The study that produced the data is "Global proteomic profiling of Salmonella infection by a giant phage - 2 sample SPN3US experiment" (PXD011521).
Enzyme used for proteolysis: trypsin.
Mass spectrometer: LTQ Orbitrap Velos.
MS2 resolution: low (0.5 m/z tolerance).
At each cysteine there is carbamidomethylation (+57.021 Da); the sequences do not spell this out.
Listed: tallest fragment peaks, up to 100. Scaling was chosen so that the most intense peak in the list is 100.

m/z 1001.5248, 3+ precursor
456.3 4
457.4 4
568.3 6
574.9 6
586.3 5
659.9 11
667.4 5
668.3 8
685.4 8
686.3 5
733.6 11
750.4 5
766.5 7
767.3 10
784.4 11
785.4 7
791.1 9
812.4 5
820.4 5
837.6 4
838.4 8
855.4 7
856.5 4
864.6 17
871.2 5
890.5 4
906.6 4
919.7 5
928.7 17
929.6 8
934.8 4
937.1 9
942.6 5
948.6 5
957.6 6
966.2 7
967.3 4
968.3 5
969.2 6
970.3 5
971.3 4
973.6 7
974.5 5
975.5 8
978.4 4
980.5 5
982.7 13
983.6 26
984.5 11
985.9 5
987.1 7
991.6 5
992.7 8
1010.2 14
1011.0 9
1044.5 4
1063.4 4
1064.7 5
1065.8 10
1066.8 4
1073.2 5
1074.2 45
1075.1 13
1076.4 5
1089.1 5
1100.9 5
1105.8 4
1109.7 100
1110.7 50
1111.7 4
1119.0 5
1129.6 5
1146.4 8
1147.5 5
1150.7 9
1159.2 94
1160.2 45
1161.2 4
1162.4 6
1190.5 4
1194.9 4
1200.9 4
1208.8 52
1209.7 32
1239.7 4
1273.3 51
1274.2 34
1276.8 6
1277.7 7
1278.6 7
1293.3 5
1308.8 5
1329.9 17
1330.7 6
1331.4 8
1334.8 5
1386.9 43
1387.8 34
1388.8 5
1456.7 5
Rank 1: TQNLEVVAQYQFDFGLRPAISYVQSK picked at isotope +1
Confidence in the match: highly likely
Runners-up: none in contention
Cleavages seen: 15 of 25
Neutral mass: 3001.553 Da (M+1 peak)
Stretches of unproven order: T1-Q2, G15-R17, P18-I20, S21-K26
What each peak is: {"992.7": "y9", "659.9": "y12(2+)", "733.6": "y13(2+)", "791.1": "y14(2+)", "864.6": "y15(2+)", "928.7": "y16(2+)", "1010.2": "y17(2+)", "1074.2": "y18(2+)", "1109.7": "y19(2+)", "1159.2": "y20(2+)", "1208.8": "y21(2+)", "1273.3": "y22(2+)", "1329.9": "y23(2+)", "1386.9": "y24(2+)", "586.3": "b5", "685.4": "b6", "784.4": "b7", "855.4": "b8", "983.6": "b9", "1146.4": "b20(2+)", "975.5": "y9-NH3", "568.3": "b5-H2O", "667.4": "b6-H2O", "838.4": "b8-NH3", "1129.6": "b10-NH3", "767.3": "b7-NH3 or y20-H2O(3+)", "785.4": "b7 M+1", "856.5": "b8 M+1", "984.5": "b9 M+1"}